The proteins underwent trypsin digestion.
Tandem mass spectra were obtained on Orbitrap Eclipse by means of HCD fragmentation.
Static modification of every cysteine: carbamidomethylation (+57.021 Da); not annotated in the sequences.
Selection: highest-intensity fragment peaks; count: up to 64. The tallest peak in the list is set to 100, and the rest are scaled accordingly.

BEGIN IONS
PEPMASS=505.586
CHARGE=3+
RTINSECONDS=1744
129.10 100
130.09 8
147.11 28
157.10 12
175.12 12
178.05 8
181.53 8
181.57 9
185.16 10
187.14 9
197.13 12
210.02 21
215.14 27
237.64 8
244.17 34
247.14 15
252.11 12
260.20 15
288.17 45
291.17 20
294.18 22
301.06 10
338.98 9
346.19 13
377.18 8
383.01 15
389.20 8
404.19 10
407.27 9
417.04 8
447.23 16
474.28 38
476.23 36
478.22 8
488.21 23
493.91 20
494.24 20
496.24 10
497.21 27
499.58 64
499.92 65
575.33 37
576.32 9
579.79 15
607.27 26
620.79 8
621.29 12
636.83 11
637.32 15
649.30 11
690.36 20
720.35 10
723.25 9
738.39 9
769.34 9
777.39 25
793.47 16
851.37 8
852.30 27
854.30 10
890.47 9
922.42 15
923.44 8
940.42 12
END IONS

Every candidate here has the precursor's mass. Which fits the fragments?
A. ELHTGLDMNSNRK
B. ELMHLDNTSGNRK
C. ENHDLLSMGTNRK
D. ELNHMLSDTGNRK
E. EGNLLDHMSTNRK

Selected: D, ELNHMLSDTGNRK.

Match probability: 99%
Annotated peaks:
129.10 y1-H2O
499.92 precursor-H2O^3+ M+1
499.58 precursor-H2O^3+
288.17 y5^2+
474.28 y4
575.33 y5
476.23 b4-H2O
147.11 y1
215.14 a2
607.27 b5-H2O
777.39 y7
494.24 b4
690.36 y6
922.42 b8-H2O
579.79 y10^2+
940.42 b8
404.19 b7-H2O^2+
720.35 b6-H2O
890.47 y8
389.20 y7^2+
237.64 y4^2+
130.09 y1-NH3